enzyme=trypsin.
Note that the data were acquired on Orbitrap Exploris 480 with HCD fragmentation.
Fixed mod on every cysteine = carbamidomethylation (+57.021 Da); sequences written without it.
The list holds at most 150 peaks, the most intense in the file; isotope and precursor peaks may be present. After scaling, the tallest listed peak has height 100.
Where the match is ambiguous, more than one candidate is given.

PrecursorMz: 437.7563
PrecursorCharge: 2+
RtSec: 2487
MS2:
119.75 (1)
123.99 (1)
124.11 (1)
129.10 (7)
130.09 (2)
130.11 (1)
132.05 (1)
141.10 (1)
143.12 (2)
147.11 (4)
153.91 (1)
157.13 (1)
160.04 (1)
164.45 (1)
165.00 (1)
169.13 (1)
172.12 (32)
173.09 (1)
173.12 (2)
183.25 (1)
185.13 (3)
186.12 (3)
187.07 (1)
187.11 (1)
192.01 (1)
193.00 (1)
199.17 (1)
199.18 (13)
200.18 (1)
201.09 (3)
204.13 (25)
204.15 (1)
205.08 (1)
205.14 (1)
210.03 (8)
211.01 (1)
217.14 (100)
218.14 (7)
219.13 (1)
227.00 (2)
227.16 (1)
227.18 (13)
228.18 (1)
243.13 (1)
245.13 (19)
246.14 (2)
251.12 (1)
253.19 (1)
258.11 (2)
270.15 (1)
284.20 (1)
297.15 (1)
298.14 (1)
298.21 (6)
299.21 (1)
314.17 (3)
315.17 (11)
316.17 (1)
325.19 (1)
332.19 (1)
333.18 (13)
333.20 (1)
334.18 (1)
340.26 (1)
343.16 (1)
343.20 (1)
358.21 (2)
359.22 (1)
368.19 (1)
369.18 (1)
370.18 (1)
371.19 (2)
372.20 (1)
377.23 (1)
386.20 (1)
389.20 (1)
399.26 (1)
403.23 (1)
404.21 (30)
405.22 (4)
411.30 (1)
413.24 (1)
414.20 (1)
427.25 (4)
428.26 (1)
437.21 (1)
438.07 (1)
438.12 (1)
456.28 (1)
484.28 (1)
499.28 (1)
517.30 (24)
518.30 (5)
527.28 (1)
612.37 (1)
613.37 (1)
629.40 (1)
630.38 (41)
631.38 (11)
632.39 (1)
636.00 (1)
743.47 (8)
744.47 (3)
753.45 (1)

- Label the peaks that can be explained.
    147.11 y1 +K
  204.13 y2 +G
  333.18 y3 +Q[Deamidated]
  404.21 y4 +A
  517.30 y5 +I
  630.38 y6 +I
  743.47 y7 +I
  245.13 b2 +MI
  358.21 b3 +I
  129.10 y1-H2O
  130.09 y1-NH3
  186.12 y2-H2O
  187.11 y2-NH3
  315.17 y3-H2O
  386.20 y4-H2O
  217.14 a2
  157.13 internal IA-CO
  173.09 internal AQ[Deamidated]-CO
  185.13 internal IA
  187.07 internal Q[Deamidated]G
  199.18 internal II-CO
  201.09 internal AQ[Deamidated]
  227.18 internal II
  258.11 internal AQ[Deamidated]G
  298.21 internal IIA
  314.17 internal IAQ[Deamidated]
  340.26 internal III
  371.19 internal IAQ[Deamidated]G
  411.30 internal IIIA
  427.25 internal IIAQ[Deamidated]
  130.11 y1-H2O isotope
  200.18 internal II-CO isotope
  205.14 y2 isotope
  218.14 a2 isotope
  228.18 internal II isotope
  246.14 b2 isotope
  299.21 internal IIA isotope
  316.17 y3-H2O isotope
  334.18 y3 isotope
  359.22 b3 isotope
  372.20 internal IAQ[Deamidated]G isotope
  405.22 y4 isotope
  428.26 internal IIAQ[Deamidated] isotope
  518.30 y5 isotope
  631.38 y6 isotope
  632.39 y6 2nd isotope
  744.47 y7 isotope

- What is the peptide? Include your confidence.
  #1 MIIIAQ[Deamidated]GK, probability 99%

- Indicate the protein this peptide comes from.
  Glycinin G4 (GY4, P02858, Glycine max), residues 91 to 98.